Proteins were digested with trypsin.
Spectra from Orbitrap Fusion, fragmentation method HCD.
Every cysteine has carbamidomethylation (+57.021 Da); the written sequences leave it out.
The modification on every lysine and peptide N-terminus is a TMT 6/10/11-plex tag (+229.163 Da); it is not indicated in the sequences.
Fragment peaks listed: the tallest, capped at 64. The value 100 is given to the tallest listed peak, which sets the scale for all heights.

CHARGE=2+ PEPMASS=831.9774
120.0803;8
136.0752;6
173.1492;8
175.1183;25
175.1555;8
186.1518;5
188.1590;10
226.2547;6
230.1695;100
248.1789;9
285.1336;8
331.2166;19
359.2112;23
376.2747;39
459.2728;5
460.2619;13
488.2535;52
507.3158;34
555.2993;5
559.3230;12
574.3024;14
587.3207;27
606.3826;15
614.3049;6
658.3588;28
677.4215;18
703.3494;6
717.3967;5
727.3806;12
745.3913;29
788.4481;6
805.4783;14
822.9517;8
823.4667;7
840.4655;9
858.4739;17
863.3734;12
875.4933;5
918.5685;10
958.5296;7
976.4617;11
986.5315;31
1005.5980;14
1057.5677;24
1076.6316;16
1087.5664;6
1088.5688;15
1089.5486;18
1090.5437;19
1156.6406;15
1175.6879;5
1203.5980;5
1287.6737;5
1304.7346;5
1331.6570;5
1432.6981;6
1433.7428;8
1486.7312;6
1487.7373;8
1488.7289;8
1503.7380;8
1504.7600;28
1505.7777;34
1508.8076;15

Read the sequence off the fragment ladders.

Precursor m/z 831.9774 at 2+ works out to 1661.940 Da neutral mass.

From the C-terminus, the y series, with water plus one proton (19.018) as its origin:
y1 376.2747: +357.2569 = K(+229.16)
y2 507.3158: +131.0411 = M
y3 606.3826: +99.0668 = V
y4 677.4215: +71.0389 = A
y5 805.4783: +128.0568 = Q
y6 918.5685: +113.0902 = L/I
y7 1005.5980: +87.0295 = S
y8 1076.6316: +71.0336 = A
y9 1175.6879: +99.0563 = V
y10 1304.7346: +129.0467 = E
Going from the last y ion to the whole peptide (MH+): 358.21 = E with the terminal +229.16

b ions: N-terminus first, starting mass one proton (1.007):
b1 359.2112: +358.2039 = E with the terminal +229.16
b2 488.2535: +129.0423 = E
b3 587.3207: +99.0672 = V
b4 658.3588: +71.0381 = A
b5 745.3913: +87.0325 = S
b6 858.4739: +113.0826 = L/I
b7 986.5315: +128.0576 = Q
b8 1057.5677: +71.0362 = A
b9 1156.6406: +99.0729 = V
b10 1287.6737: +131.0331 = M
The whole peptide (MH+ - H2O) lies 357.26 above the last b ion, matching K(+229.16)

EEVASLQAVMK, calculated mass 1661.943 Da, is the peptide that was matched. These steps cannot tell L from I.

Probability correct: 99%
Fragment assignments: {"230.1695": "whole tag", "331.2166": "a1", "359.2112": "b1", "376.2747": "y1", "460.2619": "a2", "488.2535": "b2", "507.3158": "y2", "559.3230": "a3", "587.3207": "b3", "606.3826": "y3", "658.3588": "b4", "677.4215": "y4", "717.3967": "a5", "727.3806": "b5-H2O", "745.3913": "b5", "788.4481": "y5-NH3", "805.4783": "y5", "823.4667": "p-NH3++", "840.4655": "b6-H2O", "858.4739": "b6", "918.5685": "y6", "986.5315": "b7", "1005.5980": "y7", "1057.5677": "b8", "1076.6316": "y8", "1156.6406": "b9", "1175.6879": "y9", "1287.6737": "b10", "1304.7346": "y10"}